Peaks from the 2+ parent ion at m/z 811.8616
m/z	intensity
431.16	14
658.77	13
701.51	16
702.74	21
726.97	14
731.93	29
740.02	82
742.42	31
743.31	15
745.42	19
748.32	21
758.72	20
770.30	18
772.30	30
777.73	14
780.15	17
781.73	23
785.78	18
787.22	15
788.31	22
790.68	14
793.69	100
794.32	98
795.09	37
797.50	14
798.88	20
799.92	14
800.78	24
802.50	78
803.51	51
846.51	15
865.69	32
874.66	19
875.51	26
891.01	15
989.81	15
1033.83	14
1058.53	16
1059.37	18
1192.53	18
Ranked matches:
* SMEVEQMEEVAQGR (tentative)
Measured neutral mass: 1621.709 Da
Fragment matches:
431.16	y4
788.31	y7
702.74	y12++
1192.53	b10
770.30	y7-H2O
802.50	prec-H2O++

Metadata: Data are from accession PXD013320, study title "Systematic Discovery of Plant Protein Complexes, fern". Organism(s): Ceratopteris richardii. The sample: run type: fraction series; material: frond extract; extract: native extract, size exclusion chromatography. Cleaved with trypsin. Analysis was carried out on Orbitrap Fusion. Fragments were measured at unit resolution, so match them within 0.5 m/z.